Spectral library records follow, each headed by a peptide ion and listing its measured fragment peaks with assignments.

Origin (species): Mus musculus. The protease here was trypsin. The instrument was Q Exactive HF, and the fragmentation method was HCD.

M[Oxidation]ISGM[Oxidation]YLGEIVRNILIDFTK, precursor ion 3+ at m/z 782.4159
115.946 : 2.1 / 120.081 : 6.7 = imm. F / 124.112 : 3.6 / 129.102 : 7.3 = y1-H2O / 130.032 : 4.1 / 130.086 : 5.4 = y1-NH3 /
136.076 : 2.3 = imm. Y / 141.102 : 4.4 / 147.113 : 12.5 = y1 / 148.043 : 3.2 / 152.107 : 2.1 / 169.134 : 35.3 /
197.129 : 7.0 = b2-CH4SO / 230.150 : 3.1 = y2-H2O / 233.132 : 100.0 = a2 / 235.128 : 2.4 / 248.161 : 13.4 = y2 / 261.127 : 26.4 = b2 /
284.160 : 4.6 = b3-CH4SO / 292.097 : 3.6 = internal-SGM[Oxidation] / 348.158 : 10.3 = b3 / 395.229 : 18.1 = y3 / 443.159 : 5.3 / 510.256 : 14.5 = y4 /
623.344 : 6.7 = y5 / 661.349 : 2.0 / 666.411 : 2.8 = y11++ / 675.349 : 2.3 / 682.925 : 5.5 / 715.400 : 4.4 /
734.068 : 1.9 / 736.427 : 5.4 = y6 / 736.732 : 6.6 / 739.749 : 4.0 / 755.071 : 1.9 / 755.411 : 3.9 /
759.439 : 19.3 = y13++ / 761.081 : 5.7 = parent-CH4SO+++ / 786.449 : 2.6 / 815.981 : 12.6 = y14++ / 897.513 : 15.6 = y15++ / 939.030 : 2.7 = y16-CH4SO++ /
958.575 : 2.2 / 967.544 : 12.0 = y17-CH4SO++ / 971.030 : 3.1 = y16++ / 999.543 : 13.6 = y17++ / 1002.055 : 2.7 / 1011.059 : 37.2 = y18-CH4SO++ /
1034.053 : 3.1 = y18-H2O++ / 1043.058 : 45.6 = y18++ / 1067.595 : 3.0 = y19-CH4SO++ / 1072.593 : 4.2 / 1099.600 : 3.1 = y19++ / 1104.595 : 4.5 /
1123.648 : 3.7 / 1399.790 : 2.2 / 1462.785 : 2.1 / 1511.872 : 2.1 / 1517.871 : 3.1 = y13 / 1575.862 : 2.5 /
1576.884 : 2.3 / 1626.901 : 2.5 / 1627.882 : 2.1 / 1690.889 : 3.0
Confidence: near certain

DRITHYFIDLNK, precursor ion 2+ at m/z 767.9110
110.072 : 7.5 = imm. H / 120.081 : 11.1 = imm. F / 129.102 : 53.8 = y1-H2O / 130.086 : 16.0 = y1-NH3 / 136.076 : 18.8 = imm. Y / 147.113 : 36.3 = y1 /
201.123 : 8.0 = internal-ID-CO / 209.091 : 5.8 / 215.139 : 3.6 = internal-IT / 226.119 : 18.5 / 229.118 : 5.4 = internal-ID / 233.165 : 3.4 /
243.144 : 4.8 = y2-H2O / 244.129 : 16.3 = y2-NH3 / 244.165 : 13.8 / 255.109 : 5.4 = b2-NH3 / 256.166 : 8.6 / 261.156 : 50.3 = y2 /
272.135 : 6.0 = b2 / 312.166 : 4.0 / 357.218 : 6.5 / 374.240 : 30.8 = y3 / 376.188 : 5.7 = internal-FID / 378.130 : 4.2 /
379.702 : 4.4 / 393.698 : 19.4 = b6++ / 453.236 : 7.5 / 467.232 : 29.6 = b7++ / 472.242 : 3.7 = y4-NH3 / 486.269 : 6.1 = b4 /
489.267 : 25.3 = y4 / 509.777 : 4.4 / 510.281 : 5.0 / 523.775 : 13.6 = b8++ / 539.251 : 3.5 = internal-YFID / 581.289 : 100.0 = b9++ /
602.353 : 8.7 = y5 / 606.309 : 3.7 / 623.326 : 22.7 = b5 / 623.836 : 6.4 / 637.830 : 15.1 = b10++ / 694.852 : 10.3 = b11++ /
695.350 : 18.8 / 704.365 : 4.8 / 710.393 : 15.6 = y11++ / 749.422 : 10.9 = y6 / 750.411 : 7.7 / 750.886 : 7.0 /
758.394 : 9.4 = a6 / 758.894 : 9.8 = parent-H2O++ / 759.393 : 33.5 = parent-NH3++ / 786.389 : 21.0 = b6 / 905.460 : 8.1 = a7 / 912.486 : 6.2 = y7 /
933.458 : 22.9 = b7 / 1018.549 : 15.0 = a8 / 1046.543 : 24.4 = b8 / 1049.530 : 4.6 / 1144.553 : 5.6 = b9-NH3 / 1161.570 : 71.2 = b9 /
1274.652 : 17.9 = b10 / 1388.692 : 9.7 = b11 / 1389.693 : 13.8 = b11 isotope / 1406.711 : 5.5
Confidence: very likely

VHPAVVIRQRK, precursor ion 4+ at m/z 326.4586
102.056 : 3.5 / 104.053 : 4.0 / 110.072 : 34.9 = imm. H / 129.103 : 18.5 = y1-H2O / 130.087 : 8.8 = y1-NH3 / 136.076 : 7.2 /
141.103 : 5.5 / 143.119 : 3.8 / 147.113 : 15.6 = y1 / 166.062 : 17.5 / 174.992 : 100.0 / 177.217 : 4.0 /
189.119 : 7.6 / 195.593 : 3.5 / 199.181 : 4.0 / 207.287 : 4.3 / 209.140 : 6.7 = a2 / 214.109 : 19.1 /
220.109 : 6.7 / 237.135 : 40.8 = b2 / 244.166 : 6.4 / 251.002 : 20.6 / 259.911 : 6.0 / 286.686 : 5.8 /
301.922 : 4.1 / 336.220 : 29.1 / 342.219 : 4.8 = y5-NH3++ / 343.998 : 16.2 / 344.983 : 7.2 / 350.734 : 29.5 = y5++ /
356.234 : 14.3 = y9+++ / 366.654 : 3.5 / 385.756 : 3.7 / 391.759 : 5.5 = y6-NH3++ / 392.267 : 3.4 / 400.267 : 45.9 = y6++ /
405.224 : 16.3 = b4 / 421.271 : 13.5 / 449.803 : 14.6 = y7++ / 485.323 : 22.4 = y8++ / 485.818 : 6.8 / 533.845 : 14.1 = y9++
Confidence: near certain